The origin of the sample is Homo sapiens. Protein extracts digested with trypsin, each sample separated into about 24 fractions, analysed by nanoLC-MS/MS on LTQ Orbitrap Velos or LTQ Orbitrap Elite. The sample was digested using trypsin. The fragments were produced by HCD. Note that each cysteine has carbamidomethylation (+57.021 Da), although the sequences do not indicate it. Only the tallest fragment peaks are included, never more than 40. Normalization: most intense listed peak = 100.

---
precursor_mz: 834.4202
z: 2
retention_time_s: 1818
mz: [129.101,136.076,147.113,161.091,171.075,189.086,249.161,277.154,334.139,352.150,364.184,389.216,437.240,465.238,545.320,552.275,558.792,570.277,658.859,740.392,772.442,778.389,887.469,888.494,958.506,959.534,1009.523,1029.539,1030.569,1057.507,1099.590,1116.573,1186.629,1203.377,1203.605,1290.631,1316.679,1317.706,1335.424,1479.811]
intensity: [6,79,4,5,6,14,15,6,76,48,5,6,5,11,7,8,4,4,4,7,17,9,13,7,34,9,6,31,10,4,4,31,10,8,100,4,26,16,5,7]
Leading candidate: STYISSAADNIRNQK
Confidence: 0.99
Mods: none | Elemental formula: C69H114N22O26 | Error: -1.0 ppm | Backbone bonds with an ion: 11 of 14 | From protein: Golgin subfamily A member 5 (GOLGA5, Q8TBA6) | Species: Homo sapiens | Precursor neutral mass: 1666.826 Da
Fragment annotation: 129.101 is y(1)-H2O, 136.076 is imm Y, 147.113 is y(1), 161.091 is a(2), 171.075 is b(2)-H2O, 189.086 is b(2), 249.161 is internal-YI-CO, 277.154 is internal-YI, 334.139 is b(3)-H2O, 352.150 is b(3), 364.184 is internal-YIS, 389.216 is y(3), 437.240 is a(4), 465.238 is b(4), 545.320 is y(4), 552.275 is b(5), 558.792 is y(10)^2, 658.859 is y(12)^2, 740.392 is y(13)^2, 772.442 is y(6), 887.469 is y(7), 958.506 is y(8), 1029.539 is y(9), 1116.573 is y(10), 1203.605 is y(11), 1316.679 is y(12)